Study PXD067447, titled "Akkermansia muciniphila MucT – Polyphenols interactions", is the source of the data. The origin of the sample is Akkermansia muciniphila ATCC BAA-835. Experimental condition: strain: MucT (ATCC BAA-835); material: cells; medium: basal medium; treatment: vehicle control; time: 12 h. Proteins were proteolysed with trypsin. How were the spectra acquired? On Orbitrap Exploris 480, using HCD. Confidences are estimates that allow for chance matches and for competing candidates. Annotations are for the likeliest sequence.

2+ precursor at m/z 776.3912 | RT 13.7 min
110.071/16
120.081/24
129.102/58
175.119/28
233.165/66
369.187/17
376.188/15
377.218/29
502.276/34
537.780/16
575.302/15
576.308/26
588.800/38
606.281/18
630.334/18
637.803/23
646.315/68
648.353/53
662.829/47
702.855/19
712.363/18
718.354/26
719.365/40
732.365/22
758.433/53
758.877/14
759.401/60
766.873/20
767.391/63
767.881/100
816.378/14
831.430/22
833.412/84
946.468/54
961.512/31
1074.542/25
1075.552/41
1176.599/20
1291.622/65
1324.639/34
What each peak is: 175.12 y1 | 377.22 y3 | 606.28 y5 | 961.51 y8 | 1075.55 y9 | 1176.60 y10 | 588.80 y10^2 | 1291.62 y11 | 646.32 y11^2 | 702.86 y12^2 | 376.19 b3 | 719.37 b6 | 833.41 b7 | 637.80 y11-17^2 | 816.38 b7-17 | 233.17 a2 | 767.39 p-18^2 | 767.88 p-17^2 | 120.08 imm(F)
Interpretation: FIDTNKNLNDTTR - confident
Monoisotopic mass: 1550.7689 Da
Share of listed intensity explained: 55%
Species: Akkermansia muciniphila
Precursor neutral mass: 1550.768 Da
Order not shown by the fragments: N9-D10